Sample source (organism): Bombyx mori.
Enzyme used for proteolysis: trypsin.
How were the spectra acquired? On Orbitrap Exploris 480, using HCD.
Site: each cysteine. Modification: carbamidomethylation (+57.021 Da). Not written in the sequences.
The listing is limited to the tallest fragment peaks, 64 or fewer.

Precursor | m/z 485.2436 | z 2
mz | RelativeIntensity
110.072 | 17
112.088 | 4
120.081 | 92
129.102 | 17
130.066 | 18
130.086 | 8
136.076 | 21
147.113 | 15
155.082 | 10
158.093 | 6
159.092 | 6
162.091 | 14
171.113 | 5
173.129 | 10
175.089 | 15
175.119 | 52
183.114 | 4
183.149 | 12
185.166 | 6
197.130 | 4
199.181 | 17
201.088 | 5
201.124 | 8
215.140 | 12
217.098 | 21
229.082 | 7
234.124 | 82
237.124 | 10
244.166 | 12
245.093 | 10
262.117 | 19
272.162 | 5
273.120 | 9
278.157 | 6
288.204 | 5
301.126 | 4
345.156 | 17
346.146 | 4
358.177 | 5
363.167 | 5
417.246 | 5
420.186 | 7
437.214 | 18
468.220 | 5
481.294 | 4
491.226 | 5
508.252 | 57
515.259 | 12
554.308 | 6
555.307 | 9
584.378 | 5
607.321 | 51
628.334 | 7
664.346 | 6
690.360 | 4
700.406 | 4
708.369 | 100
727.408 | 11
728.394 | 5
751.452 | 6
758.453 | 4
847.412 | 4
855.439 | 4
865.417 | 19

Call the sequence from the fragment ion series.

The precursor's neutral mass is 968.473 Da, given m/z 485.2436 and charge 2+.

From a start of water plus a proton (19.018), the y ions read from the C-terminal end:
y1 175.119: +156.101 = R
y3 437.214: +262.095 = maybe D + F, or M + M; order not shown
y4 508.252: +71.038 = A
y5 607.321: +99.069 = V
y6 708.369: +101.048 = T
y7 855.439: +147.070 = F
How far from the last y ion to MH+? 114.04 = N

Stepping through the b ions from the N-terminus, beginning from a proton (1.007):
b2 262.117: +261.110 = maybe F + N; order not shown
b3 363.167: +101.050 = T

Together the steps give NFTVA[262.095 Da]R, with each open stretch written as its mass.

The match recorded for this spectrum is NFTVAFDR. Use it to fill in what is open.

FD accounts for the 262.095 gap (calc. 262.095).
Peptide mass: 968.472 Da (calculated).

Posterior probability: 0.99
Peak annotations:
mz,ion
708.369,y6
120.081,imm F
234.124,a2
508.252,y4
175.119,y1
607.321,y5
262.117,b2
437.214,y3
345.156,b3-H2O
515.259,b5-H2O
173.129,internal TV-CO
245.093,b2-NH3
273.120,y2-NH3
201.124,internal TV
420.186,y3-NH3
158.093,y1-NH3
272.162,internal TVA
363.167,b3
171.113,internal VA
491.226,y4-NH3
183.114,internal TV-H2O
690.360,y6-H2O
855.439,y7
112.088,imm R-NH3